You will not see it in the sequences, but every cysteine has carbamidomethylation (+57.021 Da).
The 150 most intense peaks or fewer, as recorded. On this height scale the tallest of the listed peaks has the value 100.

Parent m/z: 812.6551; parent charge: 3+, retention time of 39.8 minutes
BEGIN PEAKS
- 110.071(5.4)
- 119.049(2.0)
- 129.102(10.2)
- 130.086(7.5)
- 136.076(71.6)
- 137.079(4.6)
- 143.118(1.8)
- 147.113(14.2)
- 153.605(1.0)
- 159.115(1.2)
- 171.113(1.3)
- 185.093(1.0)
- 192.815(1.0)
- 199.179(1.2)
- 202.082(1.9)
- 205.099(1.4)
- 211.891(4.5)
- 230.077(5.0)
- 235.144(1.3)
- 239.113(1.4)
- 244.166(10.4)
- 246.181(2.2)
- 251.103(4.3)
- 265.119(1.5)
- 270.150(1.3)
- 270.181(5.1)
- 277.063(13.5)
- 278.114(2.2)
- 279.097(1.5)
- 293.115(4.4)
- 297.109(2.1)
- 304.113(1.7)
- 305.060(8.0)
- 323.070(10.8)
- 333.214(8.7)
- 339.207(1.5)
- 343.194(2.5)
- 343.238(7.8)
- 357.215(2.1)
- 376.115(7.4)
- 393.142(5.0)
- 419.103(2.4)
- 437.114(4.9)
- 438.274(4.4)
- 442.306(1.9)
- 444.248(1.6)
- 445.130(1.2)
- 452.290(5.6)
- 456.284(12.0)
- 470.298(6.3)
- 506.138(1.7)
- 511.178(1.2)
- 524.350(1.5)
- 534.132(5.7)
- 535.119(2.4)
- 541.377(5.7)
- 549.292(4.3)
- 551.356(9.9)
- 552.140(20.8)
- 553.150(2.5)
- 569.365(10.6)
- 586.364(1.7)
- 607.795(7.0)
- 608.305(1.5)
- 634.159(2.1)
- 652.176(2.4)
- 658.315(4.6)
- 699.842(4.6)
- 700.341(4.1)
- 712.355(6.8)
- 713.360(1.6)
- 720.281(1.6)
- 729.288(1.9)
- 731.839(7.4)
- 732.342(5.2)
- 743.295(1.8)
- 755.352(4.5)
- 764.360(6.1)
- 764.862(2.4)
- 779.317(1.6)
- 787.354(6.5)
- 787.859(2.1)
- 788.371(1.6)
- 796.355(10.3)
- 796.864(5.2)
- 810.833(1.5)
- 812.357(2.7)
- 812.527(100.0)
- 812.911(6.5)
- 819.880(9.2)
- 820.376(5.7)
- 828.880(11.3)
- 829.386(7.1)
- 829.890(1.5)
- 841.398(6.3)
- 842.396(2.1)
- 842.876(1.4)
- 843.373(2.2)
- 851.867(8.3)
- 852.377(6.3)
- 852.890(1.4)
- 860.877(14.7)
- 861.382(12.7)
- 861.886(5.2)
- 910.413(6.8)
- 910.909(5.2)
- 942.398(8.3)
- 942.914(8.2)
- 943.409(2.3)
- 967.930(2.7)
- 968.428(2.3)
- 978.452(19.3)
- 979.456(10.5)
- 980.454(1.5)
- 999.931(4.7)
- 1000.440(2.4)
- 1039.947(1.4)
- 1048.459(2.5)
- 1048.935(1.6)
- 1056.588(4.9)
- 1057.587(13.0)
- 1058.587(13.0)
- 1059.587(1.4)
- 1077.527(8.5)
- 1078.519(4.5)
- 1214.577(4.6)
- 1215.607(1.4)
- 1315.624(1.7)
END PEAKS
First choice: CYNDYEEM[+15.9949]THVHEYSESVK - 0.90
Calculated monoisotopic mass: 2434.9682 Da
Protein: YmaF family (CD630_36200, Q181M3)
Protein positions: 13-31
Identified fragments: 147.113 [y1] | 246.181 [y2] | 333.214 [y3] | 549.292 [y5] | 712.355 [y6] | 841.398 [y7] | 978.452 [y8] | 1077.527 [y9] | 1214.577 [y10] | 607.795 [y10++] | 1315.624 [y11] | 658.315 [y11++] | 731.839 [y12++] | 796.355 [y13++] | 860.877 [y14++] | 942.398 [y15++] | 999.931 [y16++] | 129.102 [y1-H2O] | 130.086 [y1-NH3] | 444.248 [y4-H2O] | 699.842 [y12-CH4SO++] | 764.360 [y13-CH4SO++] | 787.354 [y13-H2O++] | 828.880 [y14-CH4SO++] | 851.867 [y14-H2O++] | 910.413 [y15-CH4SO++] | 967.930 [y16-CH4SO++] | 202.082 [int(ND-CO)] | 230.077 [int(ND)] | 239.113 [int(TH)] | 251.103 [int(YS)] | 265.119 [int(YE-CO)] | 278.114 [int(YN)] | 279.097 [int(DY)] | 293.115 [int(YE)] | 304.113 [int(SES)] | 393.142 [int(YND)] | 110.071 [imm H] | 136.076 [imm Y] | 137.079 [imm Y isotope] | 700.341 [y12-CH4SO++ isotope] | 713.360 [y6 isotope] | 732.342 [y12++ isotope] | 764.862 [y13-CH4SO++ isotope] | 787.859 [y13-H2O++ isotope] | 796.864 [y13++ isotope] | 829.386 [y14-CH4SO++ isotope] | 829.890 [y14-CH4SO++ 2nd isotope] | 842.396 [y7 isotope] | 861.382 [y14++ isotope] | 861.886 [y14++ 2nd isotope] | 910.909 [y15-CH4SO++ isotope] | 968.428 [y16-CH4SO++ isotope] | 979.456 [y8 isotope] | 980.454 [y8 2nd isotope] | 1000.440 [y16++ isotope]

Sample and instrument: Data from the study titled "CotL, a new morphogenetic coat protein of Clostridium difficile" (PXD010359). The sample analysed here came from Clostridioides difficile 630. Sample conditions: strain: 630; material: spores; extract: total spore proteins, urea 8 M. The protease here was trypsin. Mass spectrometer: Q Exactive HF. Fragmentation method: HCD.